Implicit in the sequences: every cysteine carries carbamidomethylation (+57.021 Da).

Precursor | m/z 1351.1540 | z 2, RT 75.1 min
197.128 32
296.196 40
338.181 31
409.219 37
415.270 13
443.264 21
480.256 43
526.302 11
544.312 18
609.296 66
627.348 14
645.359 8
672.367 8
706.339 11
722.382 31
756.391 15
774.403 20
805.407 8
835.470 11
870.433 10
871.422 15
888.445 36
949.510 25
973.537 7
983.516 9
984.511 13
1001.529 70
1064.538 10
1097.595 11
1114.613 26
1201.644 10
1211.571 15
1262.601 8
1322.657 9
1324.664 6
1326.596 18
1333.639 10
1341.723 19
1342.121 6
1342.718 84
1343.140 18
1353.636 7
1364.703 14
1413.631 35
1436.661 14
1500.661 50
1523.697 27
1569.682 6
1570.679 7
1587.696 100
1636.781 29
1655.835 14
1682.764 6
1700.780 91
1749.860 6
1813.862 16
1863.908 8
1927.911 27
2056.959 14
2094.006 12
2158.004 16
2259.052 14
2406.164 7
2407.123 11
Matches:
1) PVVFTTENILSSSDM[Oxidation]DNLIEAAYR 99%
Monoisotopic mass: 2700.2953 Da
Explained intensity: 83%
Source protein: Phycobilisome rod-core linker polypeptide CpcG (cpcG, P73093)
Protein's organism: Synechocystis sp.
Neutral mass: 2700.293 Da
Ions assigned:
197.128 → b2
296.196 → b3
338.181 → y2
409.219 → y3
415.270 → a4
443.264 → b4
480.256 → y4
526.302 → b5-H2O
544.312 → b5
609.296 → y5
627.348 → b6-H2O
645.359 → b6
722.382 → y6
756.391 → b7-H2O
774.403 → b7
835.470 → y7
870.433 → b8-H2O
871.422 → b8-NH3
888.445 → b8
949.510 → y8
973.537 → a9
983.516 → b9-H2O
984.511 → b9-NH3
1001.529 → b9
1064.538 → y9
1097.595 → b10-NH3
1114.613 → b10
1201.644 → b11
1211.571 → y10
1262.601 → y11-CH4SO
1326.596 → y11
1413.631 → y12
1436.661 → y13-CH4SO
1500.661 → y13
1523.697 → y14-CH4SO
1569.682 → y14-H2O
1570.679 → y14-NH3
1587.696 → y14
1636.781 → y15-CH4SO
1682.764 → y15-H2O
1700.780 → y15
1749.860 → y16-CH4SO
1813.862 → y16
1863.908 → y17-CH4SO
1927.911 → y17
2056.959 → y18
2094.006 → y19-CH4SO
2158.004 → y19
2259.052 → y20

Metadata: The specimen is from Synechocystis sp. PCC 6803 substr. GT-S. Conditions of this sample: treatment: BS3 chemical cross-linking. Enzyme: trypsin. Note that the instrument was Q Exactive HF.